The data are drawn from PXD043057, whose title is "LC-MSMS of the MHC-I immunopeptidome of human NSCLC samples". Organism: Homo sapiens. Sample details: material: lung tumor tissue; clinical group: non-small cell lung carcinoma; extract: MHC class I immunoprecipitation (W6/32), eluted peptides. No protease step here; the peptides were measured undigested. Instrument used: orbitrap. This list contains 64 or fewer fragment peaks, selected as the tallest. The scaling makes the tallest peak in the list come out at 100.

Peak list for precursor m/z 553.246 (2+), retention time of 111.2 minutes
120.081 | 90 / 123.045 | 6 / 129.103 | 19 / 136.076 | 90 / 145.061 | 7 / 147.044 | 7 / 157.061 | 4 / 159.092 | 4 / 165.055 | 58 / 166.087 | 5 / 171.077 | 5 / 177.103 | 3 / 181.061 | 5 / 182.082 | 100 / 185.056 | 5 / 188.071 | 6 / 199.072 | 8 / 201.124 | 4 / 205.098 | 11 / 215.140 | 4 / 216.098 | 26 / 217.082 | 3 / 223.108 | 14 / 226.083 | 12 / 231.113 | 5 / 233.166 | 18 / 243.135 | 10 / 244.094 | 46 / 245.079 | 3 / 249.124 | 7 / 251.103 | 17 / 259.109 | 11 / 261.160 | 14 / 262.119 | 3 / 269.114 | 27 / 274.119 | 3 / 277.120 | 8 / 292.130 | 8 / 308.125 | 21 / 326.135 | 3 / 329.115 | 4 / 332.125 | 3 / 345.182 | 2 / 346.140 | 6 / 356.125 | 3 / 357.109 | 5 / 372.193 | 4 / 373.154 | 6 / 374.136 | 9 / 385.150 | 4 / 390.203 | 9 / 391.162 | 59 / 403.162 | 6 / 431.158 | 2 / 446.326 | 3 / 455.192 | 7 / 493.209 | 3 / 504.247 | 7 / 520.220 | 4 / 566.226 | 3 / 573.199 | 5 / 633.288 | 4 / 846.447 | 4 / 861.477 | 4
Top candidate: NEFLEFGSY (0.99)
Matched intensity: 74%
Bond coverage: 7 of 8
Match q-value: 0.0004
From protein: 55 kDa erythrocyte membrane protein (MPP1, Q00013)
Taxon: Homo sapiens
Residues the ladder does not order: N1-E2
Peak annotations: {"immonium F": 120.081, "immonium Y": 136.076, "internal GS": 145.061, "internal FG-CO": 177.103, "y1": 182.082, "internal FG": 205.098, "internal LE-CO": 215.140, "a2": 216.098, "b2-H2O": 226.083, "internal FL-CO": 233.166, "internal LE": 243.135, "b2": 244.094, "internal EF-CO": 249.124, "y2-H2O": 251.103, "internal EF-H2O": 259.109, "internal FL": 261.160, "y2": 269.114, "internal FGS-H2O": 274.119, "internal EF": 277.120, "internal FGS": 292.130, "y3-H2O": 308.125, "y3": 326.135, "internal EFL-H2O": 372.193, "b3-H2O": 373.154, "b3-NH3": 374.136, "internal EFL": 390.203, "b3": 391.162, "y4-H2O": 455.192, "b4": 504.247, "b5": 633.288}